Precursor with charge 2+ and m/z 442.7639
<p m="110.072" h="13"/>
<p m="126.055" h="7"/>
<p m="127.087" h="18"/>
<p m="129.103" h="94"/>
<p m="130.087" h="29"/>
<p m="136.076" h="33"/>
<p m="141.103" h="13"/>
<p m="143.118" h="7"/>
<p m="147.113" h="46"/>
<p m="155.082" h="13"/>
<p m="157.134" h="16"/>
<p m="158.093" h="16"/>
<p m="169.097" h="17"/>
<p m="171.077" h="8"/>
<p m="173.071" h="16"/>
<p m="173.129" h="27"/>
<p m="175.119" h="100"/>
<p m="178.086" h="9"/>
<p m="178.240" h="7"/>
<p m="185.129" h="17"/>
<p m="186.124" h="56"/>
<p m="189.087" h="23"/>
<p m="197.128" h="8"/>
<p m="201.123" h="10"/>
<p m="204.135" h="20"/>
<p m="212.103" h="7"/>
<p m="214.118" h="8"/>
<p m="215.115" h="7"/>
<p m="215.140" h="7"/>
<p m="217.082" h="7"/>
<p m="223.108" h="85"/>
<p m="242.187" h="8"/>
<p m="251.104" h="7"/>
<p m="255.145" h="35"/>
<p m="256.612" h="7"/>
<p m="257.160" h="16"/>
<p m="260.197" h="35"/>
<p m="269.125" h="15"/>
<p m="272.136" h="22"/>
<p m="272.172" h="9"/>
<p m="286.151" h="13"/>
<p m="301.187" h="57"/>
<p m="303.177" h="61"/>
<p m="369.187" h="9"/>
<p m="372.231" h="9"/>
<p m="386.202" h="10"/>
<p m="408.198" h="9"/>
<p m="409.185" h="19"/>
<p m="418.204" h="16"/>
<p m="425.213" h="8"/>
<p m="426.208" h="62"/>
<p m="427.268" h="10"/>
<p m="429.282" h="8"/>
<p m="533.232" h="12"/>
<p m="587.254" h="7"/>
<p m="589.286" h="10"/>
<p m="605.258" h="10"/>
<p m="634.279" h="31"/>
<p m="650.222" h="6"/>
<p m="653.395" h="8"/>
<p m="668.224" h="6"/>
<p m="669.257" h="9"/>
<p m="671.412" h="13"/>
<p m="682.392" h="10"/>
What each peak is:
y1 +K: 147.113
y2 +G: 204.135
y3 +P: 301.187
y4 +K: 429.282
y6 +EL: 671.412
b2 +NV: 214.118
y1-H2O: 129.103
y1-NH3: 130.087
y6-H2O: 653.395
a2: 186.124
Proposed sequence: NVELKPGK (0.98)
Modified residues: none
Chemical formula: C39H69N11O12
Calculated mass: 883.5127 Da
Error: +0.6 ppm
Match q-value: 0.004
Taxon: Moorella thermoacetica
Observed mass: 883.513 Da

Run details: The sample originates from Moorella thermoacetica ATCC 39073. The protein sample was treated with trypsin for digestion. Fragmentation by HCD; spectra measured on Orbitrap Fusion Lumos.